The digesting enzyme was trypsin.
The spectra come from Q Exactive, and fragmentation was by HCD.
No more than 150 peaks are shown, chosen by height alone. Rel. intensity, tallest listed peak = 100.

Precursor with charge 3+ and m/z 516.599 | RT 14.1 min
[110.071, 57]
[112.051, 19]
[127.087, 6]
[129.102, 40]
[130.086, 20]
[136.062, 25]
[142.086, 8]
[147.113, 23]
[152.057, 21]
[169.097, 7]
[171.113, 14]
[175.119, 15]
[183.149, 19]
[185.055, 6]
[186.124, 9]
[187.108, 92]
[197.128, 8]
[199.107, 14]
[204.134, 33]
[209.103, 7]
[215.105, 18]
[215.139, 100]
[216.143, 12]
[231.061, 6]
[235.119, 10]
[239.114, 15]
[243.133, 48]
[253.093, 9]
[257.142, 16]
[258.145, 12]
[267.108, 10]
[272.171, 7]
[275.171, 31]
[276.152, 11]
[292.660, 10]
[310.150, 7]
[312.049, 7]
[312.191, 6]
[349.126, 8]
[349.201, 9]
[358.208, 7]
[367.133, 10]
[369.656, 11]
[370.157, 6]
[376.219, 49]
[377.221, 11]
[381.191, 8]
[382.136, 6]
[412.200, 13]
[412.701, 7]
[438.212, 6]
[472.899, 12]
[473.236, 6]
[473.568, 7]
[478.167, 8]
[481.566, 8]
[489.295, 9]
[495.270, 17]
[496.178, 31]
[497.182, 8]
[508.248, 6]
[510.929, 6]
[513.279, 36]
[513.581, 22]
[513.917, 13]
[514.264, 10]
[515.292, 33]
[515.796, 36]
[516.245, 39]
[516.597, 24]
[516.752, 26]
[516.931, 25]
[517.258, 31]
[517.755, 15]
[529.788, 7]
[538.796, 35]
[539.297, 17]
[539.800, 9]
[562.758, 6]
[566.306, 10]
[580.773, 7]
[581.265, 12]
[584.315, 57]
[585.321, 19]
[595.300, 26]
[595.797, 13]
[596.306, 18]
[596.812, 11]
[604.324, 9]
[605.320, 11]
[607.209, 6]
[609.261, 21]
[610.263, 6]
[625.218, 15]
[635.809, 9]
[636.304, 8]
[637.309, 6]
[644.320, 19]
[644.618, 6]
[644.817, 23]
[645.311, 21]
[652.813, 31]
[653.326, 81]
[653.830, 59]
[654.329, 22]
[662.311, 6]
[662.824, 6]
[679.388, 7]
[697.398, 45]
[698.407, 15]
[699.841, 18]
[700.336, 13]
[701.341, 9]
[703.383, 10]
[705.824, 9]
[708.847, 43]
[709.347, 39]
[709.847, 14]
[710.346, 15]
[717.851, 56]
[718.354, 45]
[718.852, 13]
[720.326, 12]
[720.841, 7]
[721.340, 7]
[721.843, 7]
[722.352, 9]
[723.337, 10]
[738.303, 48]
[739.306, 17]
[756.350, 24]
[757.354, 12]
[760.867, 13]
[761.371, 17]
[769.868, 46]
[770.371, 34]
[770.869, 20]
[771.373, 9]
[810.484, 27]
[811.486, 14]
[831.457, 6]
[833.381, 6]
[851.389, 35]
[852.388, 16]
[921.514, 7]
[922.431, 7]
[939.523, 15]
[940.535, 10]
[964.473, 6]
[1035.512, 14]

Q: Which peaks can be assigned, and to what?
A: {"147.113": "y1", "204.134": "y2", "275.171": "y3", "376.219": "y4", "513.279": "y5", "257.142": "y5(2+)", "584.315": "y6", "292.660": "y6(2+)", "697.398": "y7", "349.201": "y7(2+)", "810.484": "y8", "939.523": "y9", "538.796": "y10(2+)", "653.326": "y12(2+)", "717.851": "y13(2+)", "243.133": "b2", "609.261": "b5", "738.303": "b6", "369.656": "b6(2+)", "851.389": "b7", "964.473": "b8", "1035.512": "b9", "129.102": "y1-H2O", "130.086": "y1-NH3", "186.124": "y2-H2O", "187.108": "y2-NH3", "358.208": "y4-H2O", "495.270": "y5-H2O", "566.306": "y6-H2O", "679.388": "y7-H2O", "921.514": "y9-H2O", "529.788": "y10-H2O(2+)", "644.320": "y12-H2O(2+)", "644.817": "y12-NH3(2+)", "708.847": "y13-H2O(2+)", "833.381": "b7-H2O", "215.139": "a2", "581.265": "a5", "516.597": "p(3+)", "209.103": "AH internal", "239.114": "HT internal", "253.093": "DH internal", "267.108": "HE internal", "310.150": "AHT internal", "367.133": "NDH internal", "382.136": "DHE internal", "496.178": "ENDH internal", "110.071": "imm. H", "216.143": "a2 iso1", "370.157": "b6(2+) iso1", "377.221": "y4 iso1", "497.182": "ENDH internal iso1", "516.931": "p(3+) iso1", "539.297": "y10(2+) iso1", "539.800": "y10(2+) iso2", "585.321": "y6 iso1", "610.263": "b5 iso1", "653.830": "y12(2+) iso1", "654.329": "y12(2+) iso2", "698.407": "y7 iso1", "709.347": "y13-H2O(2+) iso1", "709.847": "y13-H2O(2+) iso2", "710.346": "y13-H2O(2+) iso3", "718.354": "y13(2+) iso1", "718.852": "y13(2+) iso2", "739.306": "b6 iso1", "811.486": "y8 iso1", "852.388": "b7 iso1"}

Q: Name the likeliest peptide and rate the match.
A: LENDHEIIAHTAGK
Confidence: 0.99

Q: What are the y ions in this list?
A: y1, y2, y3, y4, y5, y6, y7, y8, y9, y10, y12 and y13.